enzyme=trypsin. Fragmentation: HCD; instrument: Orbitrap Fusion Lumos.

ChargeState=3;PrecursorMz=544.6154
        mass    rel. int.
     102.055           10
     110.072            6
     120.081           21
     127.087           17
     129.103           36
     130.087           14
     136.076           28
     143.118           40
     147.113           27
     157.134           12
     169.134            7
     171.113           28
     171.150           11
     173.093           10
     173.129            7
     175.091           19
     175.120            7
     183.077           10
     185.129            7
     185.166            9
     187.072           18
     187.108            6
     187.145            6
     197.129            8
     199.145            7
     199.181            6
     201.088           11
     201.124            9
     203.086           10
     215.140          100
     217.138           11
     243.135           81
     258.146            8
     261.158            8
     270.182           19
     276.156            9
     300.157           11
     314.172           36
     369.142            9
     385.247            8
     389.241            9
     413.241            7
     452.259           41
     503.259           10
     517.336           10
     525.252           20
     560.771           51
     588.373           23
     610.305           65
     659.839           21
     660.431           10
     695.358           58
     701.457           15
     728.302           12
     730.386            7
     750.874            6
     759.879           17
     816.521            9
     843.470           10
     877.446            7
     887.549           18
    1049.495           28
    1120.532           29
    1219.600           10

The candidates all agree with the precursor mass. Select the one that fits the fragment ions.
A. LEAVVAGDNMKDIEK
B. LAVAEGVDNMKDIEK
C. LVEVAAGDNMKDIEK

The answer is A.

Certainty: 99%
Marked peaks: 215.140 -> a2, 243.135 -> b2, 610.305 -> y11(2+), 695.358 -> y13(2+), 560.771 -> y10(2+), 143.118 -> internal AV-CO, 129.103 -> y1-H2O, 314.172 -> b3, 1120.532 -> y10, 171.113 -> internal AV, 1049.495 -> y9, 147.113 -> y1, 659.839 -> y12(2+), 525.252 -> y9(2+), 270.182 -> internal AVV, 759.879 -> y14(2+), 130.087 -> y1-NH3, 171.150 -> internal VV-CO, 300.157 -> internal EAV, 201.088 -> internal EA, 102.055 -> imm(E), 173.093 -> internal EA-CO, 1219.600 -> y11, 183.077 -> internal EA-H2O, 389.241 -> y3, 276.156 -> y2, 258.146 -> y2-H2O, 385.247 -> a4, 877.446 -> y7, 413.241 -> b4, 199.145 -> internal VV, 750.874 -> y14-H2O(2+)